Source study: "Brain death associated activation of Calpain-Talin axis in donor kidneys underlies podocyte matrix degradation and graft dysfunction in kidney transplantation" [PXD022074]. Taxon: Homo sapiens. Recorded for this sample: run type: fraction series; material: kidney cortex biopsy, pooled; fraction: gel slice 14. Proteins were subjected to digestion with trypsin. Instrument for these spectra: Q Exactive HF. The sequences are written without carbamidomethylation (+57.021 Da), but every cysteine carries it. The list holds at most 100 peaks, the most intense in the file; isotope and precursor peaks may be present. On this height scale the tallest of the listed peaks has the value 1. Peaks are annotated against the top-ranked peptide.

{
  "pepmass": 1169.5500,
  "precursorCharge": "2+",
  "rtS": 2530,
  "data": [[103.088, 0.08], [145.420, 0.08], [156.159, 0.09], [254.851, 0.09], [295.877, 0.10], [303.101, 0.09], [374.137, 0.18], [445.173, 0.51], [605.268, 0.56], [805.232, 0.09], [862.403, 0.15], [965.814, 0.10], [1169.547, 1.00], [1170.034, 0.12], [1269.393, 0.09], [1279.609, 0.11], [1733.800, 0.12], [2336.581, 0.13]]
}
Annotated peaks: 303.101 -> b2; 374.137 -> b3; 445.173 -> b4; 605.268 -> y6; 862.403 -> y18++; 1169.547 -> prec++; 1279.609 -> b13; 1733.800 -> b18
Candidates, best first:
1. (ac)-MEAAVAPGRDAPAPAASQPSGCGK [90%]
Mods: acetylation on the N-terminus
Elemental formula: C96H156N30O34S2
Mass error: +0.5 ppm
Explained intensity: 74%
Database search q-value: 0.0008
Source protein: Selenocysteine lyase (SCLY, Q96I15)
Location: 1-24
Protein's organism: Homo sapiens
Measured neutral mass: 2337.085 Da
Stretches of unproven order: M1-E2, V5-A6, P7-A13, P14-Q18, P19-K24